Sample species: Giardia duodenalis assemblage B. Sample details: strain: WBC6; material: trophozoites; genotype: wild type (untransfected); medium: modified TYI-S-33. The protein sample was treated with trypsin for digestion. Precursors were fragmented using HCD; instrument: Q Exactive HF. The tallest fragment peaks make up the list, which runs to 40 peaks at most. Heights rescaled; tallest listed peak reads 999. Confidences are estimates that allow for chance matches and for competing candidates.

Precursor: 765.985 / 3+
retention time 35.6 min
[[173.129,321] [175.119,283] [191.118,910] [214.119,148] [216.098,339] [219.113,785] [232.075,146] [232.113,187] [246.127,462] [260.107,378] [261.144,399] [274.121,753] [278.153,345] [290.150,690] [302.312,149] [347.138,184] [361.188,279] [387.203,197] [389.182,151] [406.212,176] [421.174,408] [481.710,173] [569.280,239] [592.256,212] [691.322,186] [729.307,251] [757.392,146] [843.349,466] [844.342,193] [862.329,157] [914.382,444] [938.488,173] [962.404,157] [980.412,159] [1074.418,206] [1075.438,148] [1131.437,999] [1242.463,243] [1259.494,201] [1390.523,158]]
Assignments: 278.153 (y(2)+ +MK), 406.212 (y(3)+ +Q), 569.280 (y(4)+ +Y), 729.307 (y(5)+ +C(+57.02)), 843.349 (y(6)+ +N), 914.382 (y(7)+ +A), 1074.418 (y(8)+ +C(+57.02)), 1131.437 (y(9)+ +G), 1259.494 (y(10)+ +Q), 219.113 (b(2)+ +AF), 290.150 (b(3)+ +A), 361.188 (b(4)+ +A), 592.256 (b(6)+ +AC(+57.02)), 691.322 (b(7)+ +V), 389.182 (y(3)-NH3+), 1242.463 (y(10)-NH3+), 844.342 (y(14)-NH3++), 191.118 (a(2)+), 214.119 (internal-AAA), 216.098 (internal-SQ), 232.075 (internal-AC(+57.02)), 232.113 (internal-C(+57.02)V-CO), 260.107 (internal-C(+57.02)V), 347.138 (internal-C(+57.02)VS)
Rank 1: AFAAAC(+57.02)VSQMQGC(+57.02)ANC(+57.02)YQMK
Conf.: 99%
Alternative assignments: none close
Share of listed intensity explained: 66%
Bonds covered: 14 of 19
Measured neutral mass: 2294.933 Da
Order taken from the database: A1-F2, A5-C6, S8-M10, M19-K20